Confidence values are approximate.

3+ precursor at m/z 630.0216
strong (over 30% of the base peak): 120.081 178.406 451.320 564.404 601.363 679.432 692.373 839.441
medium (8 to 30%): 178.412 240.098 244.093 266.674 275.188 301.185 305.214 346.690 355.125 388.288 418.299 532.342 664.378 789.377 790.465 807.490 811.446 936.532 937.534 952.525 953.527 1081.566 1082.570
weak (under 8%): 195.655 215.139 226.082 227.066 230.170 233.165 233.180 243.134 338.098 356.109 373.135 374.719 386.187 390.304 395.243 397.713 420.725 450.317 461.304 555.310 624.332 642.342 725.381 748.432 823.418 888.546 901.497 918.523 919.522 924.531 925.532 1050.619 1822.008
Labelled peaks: [(451.320, "y1"), (564.404, "y2"), (679.432, "y3"), (807.490, "y4"), (936.532, "y5"), (418.299, "b1"), (532.342, "b2"), (692.373, "b3"), (839.441, "b4"), (952.525, "b5"), (1081.566, "b6"), (790.465, "y4-NH3"), (395.243, "y4-H2O++"), (918.523, "y5-H2O"), (390.304, "a1"), (664.378, "a3"), (811.446, "a4"), (924.531, "a5"), (215.139, "internal LE-CO"), (243.134, "internal LE"), (244.093, "internal QD"), (355.125, "internal EQD-H2O"), (373.135, "internal EQD"), (120.081, "F immonium"), (305.214, "whole tag"), (937.534, "y5 M+1")]
Likeliest peptide: [+304.2071]-LNC[+57.0215]FLEQDLK[+304.2071]
Estimated probability: 0.99
Other possibilities: none found
Chemical formula: C72[13C]14H140N16[15N]4O24S | Intensity explained: 62% | Cleavages seen: 9 of 9 | Source protein: Kinesin-like protein KIF11 (KIF11, P52732) | Precursor neutral mass: 1887.043 Da

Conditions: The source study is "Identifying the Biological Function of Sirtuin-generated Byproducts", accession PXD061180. The sample comes from Homo sapiens. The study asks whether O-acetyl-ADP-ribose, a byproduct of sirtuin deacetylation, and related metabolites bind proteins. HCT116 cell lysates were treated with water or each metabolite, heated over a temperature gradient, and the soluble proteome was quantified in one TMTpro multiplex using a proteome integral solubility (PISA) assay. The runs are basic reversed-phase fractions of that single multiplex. Sample conditions: strain: HCT116; material: cell lysate; extract: soluble fraction after 48-58 °C heat gradient; multiplexed treatments: water control, O-acetyl-ADP-ribose, ADP-ribose, nicotinamide, NAD, AMP (1 mM each). The sample was digested using trypsin. Instrument and fragmentation method: Orbitrap Fusion Lumos, HCD.